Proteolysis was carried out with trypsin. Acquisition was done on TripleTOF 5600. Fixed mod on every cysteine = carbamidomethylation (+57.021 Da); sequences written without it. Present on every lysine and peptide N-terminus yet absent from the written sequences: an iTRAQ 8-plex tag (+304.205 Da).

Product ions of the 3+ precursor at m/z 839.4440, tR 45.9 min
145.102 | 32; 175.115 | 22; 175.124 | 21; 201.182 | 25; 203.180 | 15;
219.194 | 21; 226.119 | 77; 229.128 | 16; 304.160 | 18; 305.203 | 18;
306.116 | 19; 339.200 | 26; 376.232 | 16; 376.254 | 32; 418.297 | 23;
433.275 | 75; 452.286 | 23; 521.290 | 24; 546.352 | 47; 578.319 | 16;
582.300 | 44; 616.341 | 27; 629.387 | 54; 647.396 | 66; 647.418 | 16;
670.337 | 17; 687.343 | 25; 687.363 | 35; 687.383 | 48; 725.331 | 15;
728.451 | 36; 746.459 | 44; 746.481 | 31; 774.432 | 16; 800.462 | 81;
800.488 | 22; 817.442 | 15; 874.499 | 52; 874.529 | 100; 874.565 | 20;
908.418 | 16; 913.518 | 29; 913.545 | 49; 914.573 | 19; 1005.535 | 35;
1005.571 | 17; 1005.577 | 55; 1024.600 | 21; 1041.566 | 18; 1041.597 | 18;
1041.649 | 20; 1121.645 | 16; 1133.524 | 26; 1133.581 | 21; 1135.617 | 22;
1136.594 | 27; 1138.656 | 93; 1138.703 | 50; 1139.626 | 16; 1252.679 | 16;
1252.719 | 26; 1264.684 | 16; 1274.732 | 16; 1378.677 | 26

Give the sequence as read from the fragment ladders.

Since the precursor at m/z 839.4440 has charge 3+, its neutral mass is 2515.310 Da.

y ladder as read from the C-terminus, with water plus a proton (19.018) as the base:
y2 304.160: +285.142 = possibly E + R, or V + W
y ion 616.341: +312.181 = an unresolved gap
y ion 687.383: +71.042 = A
y ion 800.462: +113.079 = L/I
y ion 913.545: +113.083 = L/I
y ion 1041.597: +128.052 = Q
y ion 1138.656: +97.059 = P
What is left from the last y ion to MH+: 1377.66 = an unresolved gap

In the b series, reading runs from the N-terminus and begins at a proton (1.007):
b1 433.275: +432.268 = Q with the terminal +304.21
b2 546.352: +113.077 = L/I
b3 647.396: +101.044 = T
b4 746.481: +99.085 = V
b5 874.529: +128.048 = Q
b6 1005.571: +131.042 = M
b7 1136.594: +131.023 = M

Across the two ladders, b 1136.594 to the complement of y 1138.656: 242.07 = an unresolved gap

Result: QLTVQMM[242.07]PQLLA[312.181][285.142], incomplete where a mass is shown. L = Leu or Ile.

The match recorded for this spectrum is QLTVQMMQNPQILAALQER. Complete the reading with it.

- QN: calculated 242.102, observed 242.07
- ALQ: calculated 312.180, observed 312.181
- ER: calculated 285.144, observed 285.142
The peptide's calculated mass is 2515.356 Da.

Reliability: 0.99
Identified fragments:
| m/z | ion |
|---|---|
| 226.119 | internal PQ |
| 304.160 | y2 |
| 339.200 | internal PQI |
| 433.275 | b1 |
| 452.286 | internal PQIL |
| 546.352 | b2 |
| 616.341 | y5 |
| 629.387 | b3-H2O |
| 647.396 | b3 |
| 687.383 | y6 |
| 728.451 | b4-H2O |
| 746.481 | b4 |
| 800.462 | y7 |
| 874.529 | b5 |
| 913.545 | y8 |
| 1005.571 | b6 |
| 1041.597 | y9 |
| 1121.645 | y10-NH3 |
| 1136.594 | b7 |
| 1138.656 | y10 |
| 1252.719 | y11 |
| 1264.684 | b8 |